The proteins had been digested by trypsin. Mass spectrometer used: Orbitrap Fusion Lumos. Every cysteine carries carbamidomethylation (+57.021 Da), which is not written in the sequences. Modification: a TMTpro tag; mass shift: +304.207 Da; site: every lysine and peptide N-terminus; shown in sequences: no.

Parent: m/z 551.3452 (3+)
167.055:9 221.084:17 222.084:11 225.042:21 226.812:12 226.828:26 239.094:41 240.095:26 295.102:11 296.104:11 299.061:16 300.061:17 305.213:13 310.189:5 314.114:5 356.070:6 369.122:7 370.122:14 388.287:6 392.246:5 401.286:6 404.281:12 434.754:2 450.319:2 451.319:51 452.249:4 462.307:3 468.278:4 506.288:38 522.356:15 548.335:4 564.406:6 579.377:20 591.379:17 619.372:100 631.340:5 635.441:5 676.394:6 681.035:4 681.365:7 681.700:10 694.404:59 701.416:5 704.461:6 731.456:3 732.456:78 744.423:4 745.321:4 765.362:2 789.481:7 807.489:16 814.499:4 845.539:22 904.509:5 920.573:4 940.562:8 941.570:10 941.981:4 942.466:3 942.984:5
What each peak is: y1 +K at 451.319, y2 +A at 522.356, y3 +G at 579.377, y4 +N(+0.98) at 694.404, y5 +I at 807.489, y6 +I at 920.573, b1 +S at 392.246, b2 +N at 506.288, b3 +I at 619.372, b4 +L at 732.456, b5 +I at 845.539, y4-H2O at 676.394, a3 at 591.379, a4 at 704.461, cleaved tag at 305.213
Hits:
1. SNILIIN(+0.98)GAK, probability 99%
Modified residues: deamidation on N7
Molecular formula: C62[13C]14H132N14[15N]4O21
Precursor error: -1.7 ppm
Explained intensity: 53%
Observed mass: 1651.014 Da
Order taken from the database: none